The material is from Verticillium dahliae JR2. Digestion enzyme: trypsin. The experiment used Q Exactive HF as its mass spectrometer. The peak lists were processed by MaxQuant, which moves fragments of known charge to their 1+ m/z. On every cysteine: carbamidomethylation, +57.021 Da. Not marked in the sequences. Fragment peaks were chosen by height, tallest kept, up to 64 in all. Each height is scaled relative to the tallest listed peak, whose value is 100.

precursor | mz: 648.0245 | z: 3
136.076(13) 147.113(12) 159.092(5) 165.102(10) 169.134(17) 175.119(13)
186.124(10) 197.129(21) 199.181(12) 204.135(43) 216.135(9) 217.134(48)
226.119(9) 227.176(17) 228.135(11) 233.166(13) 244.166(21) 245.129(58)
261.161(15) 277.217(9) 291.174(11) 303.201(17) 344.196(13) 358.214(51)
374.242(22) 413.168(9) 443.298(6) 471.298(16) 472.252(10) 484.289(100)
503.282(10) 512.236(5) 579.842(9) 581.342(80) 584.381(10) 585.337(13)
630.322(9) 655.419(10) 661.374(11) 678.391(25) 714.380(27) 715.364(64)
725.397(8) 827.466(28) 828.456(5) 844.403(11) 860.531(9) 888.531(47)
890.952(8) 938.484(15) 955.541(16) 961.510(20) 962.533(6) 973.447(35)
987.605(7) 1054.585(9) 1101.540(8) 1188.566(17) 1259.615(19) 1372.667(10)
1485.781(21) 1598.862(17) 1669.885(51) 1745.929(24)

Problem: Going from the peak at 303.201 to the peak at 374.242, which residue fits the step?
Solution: That is a gap of 71.041, so it matches alanine (A) (residue mass 71.037).

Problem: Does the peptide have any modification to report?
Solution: No, nothing to report.

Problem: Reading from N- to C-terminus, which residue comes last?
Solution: Lysine, written K.

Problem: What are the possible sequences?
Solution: {"VPFILLASKEEPDEAVGK": "confident"}

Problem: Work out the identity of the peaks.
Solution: 147.113: y1, 169.134: a2, 186.124: y2-H2O, 197.129: b2, 204.135: y2, 228.135: internal AVG, 303.201: y3, 344.196: b3, 358.214: internal PFI, 374.242: y4, 413.168: internal PDEA, 471.298: internal PFIL, 503.282: y5, 512.236: internal PDEAV, 584.381: internal PFILL, 655.419: internal PFILLA, 715.364: y7, 844.403: y8, 973.447: y9, 1101.540: y10, 1188.566: y11, 1259.615: y12, 1485.781: y14, 1598.862: y15, 1745.929: y16

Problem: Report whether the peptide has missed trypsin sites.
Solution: 1, namely after K9.